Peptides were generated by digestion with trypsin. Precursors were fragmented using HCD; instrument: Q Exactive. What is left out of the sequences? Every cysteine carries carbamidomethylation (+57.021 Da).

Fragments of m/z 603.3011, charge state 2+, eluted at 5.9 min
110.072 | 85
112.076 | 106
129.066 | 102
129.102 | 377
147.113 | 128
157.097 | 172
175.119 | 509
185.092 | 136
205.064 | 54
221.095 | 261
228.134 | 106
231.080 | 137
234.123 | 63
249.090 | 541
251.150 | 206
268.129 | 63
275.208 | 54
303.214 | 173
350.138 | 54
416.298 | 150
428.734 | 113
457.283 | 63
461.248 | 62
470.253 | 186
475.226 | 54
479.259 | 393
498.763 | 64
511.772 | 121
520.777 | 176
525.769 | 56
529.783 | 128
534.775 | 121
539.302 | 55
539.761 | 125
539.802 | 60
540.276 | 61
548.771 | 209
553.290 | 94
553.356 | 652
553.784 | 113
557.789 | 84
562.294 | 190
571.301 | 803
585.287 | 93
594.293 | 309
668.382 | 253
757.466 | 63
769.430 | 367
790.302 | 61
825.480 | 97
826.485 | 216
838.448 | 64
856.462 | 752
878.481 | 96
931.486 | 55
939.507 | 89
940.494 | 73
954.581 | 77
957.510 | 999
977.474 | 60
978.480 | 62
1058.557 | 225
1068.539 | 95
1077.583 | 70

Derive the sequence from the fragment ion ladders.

The precursor has m/z 603.3011 and charge 2+, which gives a neutral mass of 1204.588 Da.

The y ladder begins at 19.018 (water plus a proton) and is read from the C-terminus:
y1 175.119: +156.101 = R
y2 303.214: +128.095 = K
y3 416.298: +113.084 = L/I
y4 553.356: +137.058 = H
y5 668.382: +115.026 = D
y6 769.430: +101.048 = T
y7 856.462: +87.032 = S
y8 957.510: +101.048 = T
y9 1058.557: +101.047 = T
MH+ exceeds the last y ion by 147.04, corresponding to M(+15.99)

b series (read from the N-terminus; start 1.007, a proton):
b2 249.090: +248.083 = perhaps M(+15.99) + T (order unknown)
b3 350.138: +101.048 = T
b ion 790.302: +440.164 = a gap that this step does not resolve
From the final b ion to the whole peptide (MH+ minus water): 397.28 = a gap that this step does not resolve

This spectrum was matched to M(ox)TTSTDHLKR, which has a computed mass of 1204.587 Da. The mass differences alone cannot distinguish L from I.

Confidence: 99%
Interpreted peaks: 175.119 y1 | 303.214 y2 | 416.298 y3 | 553.356 y4 | 668.382 y5 | 769.430 y6 | 856.462 y7 | 428.734 y7^2+ | 957.510 y8 | 479.259 y8^2+ | 1058.557 y9 | 529.783 y9^2+ | 249.090 b2 | 350.138 b3 | 790.302 b7 | 838.448 y7-H2O | 939.507 y8-H2O | 470.253 y8-H2O^2+ | 520.777 y9-H2O^2+ | 185.092 b2-CH4SO | 231.080 b2-H2O | 221.095 a2 | 571.301 precursor-CH4SO^2+ | 594.293 precursor-H2O^2+ | 251.150 int HL | 110.072 immonium H